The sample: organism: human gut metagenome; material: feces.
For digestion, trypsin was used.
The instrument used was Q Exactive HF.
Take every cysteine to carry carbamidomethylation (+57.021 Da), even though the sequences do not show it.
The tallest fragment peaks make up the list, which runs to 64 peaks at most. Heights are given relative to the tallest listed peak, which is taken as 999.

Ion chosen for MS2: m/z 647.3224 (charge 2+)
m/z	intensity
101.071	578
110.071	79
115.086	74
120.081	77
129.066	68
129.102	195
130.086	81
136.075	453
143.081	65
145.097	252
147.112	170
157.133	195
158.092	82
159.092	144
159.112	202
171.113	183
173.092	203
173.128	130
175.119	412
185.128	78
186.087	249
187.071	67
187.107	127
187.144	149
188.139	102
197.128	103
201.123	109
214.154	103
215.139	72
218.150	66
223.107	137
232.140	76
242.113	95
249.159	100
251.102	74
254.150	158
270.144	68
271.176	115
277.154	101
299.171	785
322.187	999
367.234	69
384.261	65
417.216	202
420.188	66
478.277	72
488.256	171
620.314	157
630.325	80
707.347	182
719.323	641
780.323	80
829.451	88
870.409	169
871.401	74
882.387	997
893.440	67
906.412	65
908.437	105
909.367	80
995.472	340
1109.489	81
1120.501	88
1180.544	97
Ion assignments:
imm Q	101.071
imm Y	136.075
y1-NH3+	158.092
b2+	171.113
y1+	175.119
a3+	271.176
b3+	299.171
y4+	417.216
y5+	488.256
y7+	719.323
y8+	882.387
y9+	995.472
y11+	1180.544
Top hit: IGQIYACAGANR (0.50); else IGQLYACAGANR (0.50)
The I/L forms fit the peaks equally well.
Observed mass: 1292.630 Da